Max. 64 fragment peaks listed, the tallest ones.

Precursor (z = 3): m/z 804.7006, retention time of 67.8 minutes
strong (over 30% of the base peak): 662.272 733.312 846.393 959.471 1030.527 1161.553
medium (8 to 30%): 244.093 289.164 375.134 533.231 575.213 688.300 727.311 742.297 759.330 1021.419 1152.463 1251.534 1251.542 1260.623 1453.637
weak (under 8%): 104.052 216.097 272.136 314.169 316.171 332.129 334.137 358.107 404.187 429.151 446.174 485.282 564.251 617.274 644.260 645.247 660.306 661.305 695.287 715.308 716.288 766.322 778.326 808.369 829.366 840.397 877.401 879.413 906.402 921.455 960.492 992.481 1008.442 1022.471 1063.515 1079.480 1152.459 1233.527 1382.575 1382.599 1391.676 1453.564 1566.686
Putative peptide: NEMAELAFDMVMALIAEEDNR (confidence 99%)
PTMs: none; Molecular formula: C101H162N26O36S3; Theoretical neutral mass: 2411.0807 Da; Error: -0.3 ppm; Cleavages seen: 18 of 20; Protein's organism: Trypanosoma brucei; Measured neutral mass: 2411.080 Da; Residues whose order the peaks leave open: N1-E2, N20-R21
Assigned peaks:
104.052: imm(M)
216.097: a2
244.093: b2
272.136: y2-NH3
289.164: y2
314.169: internal AEL
316.171: internal MAL
332.129: internal EMA
334.137: internal AFD
358.107: b3-NH3
375.134: b3
404.187: y3
429.151: b4-NH3
446.174: b4
533.231: y4
575.213: b5
644.260: y5-H2O
645.247: y5-NH3
660.306: a6
662.272: y5
688.300: b6
715.308: y6-H2O
716.288: y6-NH3
733.312: y6
742.297: b7-NH3
759.330: b7
829.366: y7-NH3
846.393: y7
906.402: b8
959.471: y8
1021.419: b9
1030.527: y9
1152.463: b10
1161.553: y10
1233.527: b11-H2O
1251.542: b11
1260.623: y11
1382.575: b12
1391.676: y12
1453.637: b13
1566.686: b14

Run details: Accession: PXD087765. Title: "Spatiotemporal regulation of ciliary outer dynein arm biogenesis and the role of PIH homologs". Sampled organism(s): Trypanosoma brucei. Sample details: genotype: PIH1D1 RNAi knockdown. The proteins were cleaved with trypsin. MS/MS acquired on TripleTOF 5600.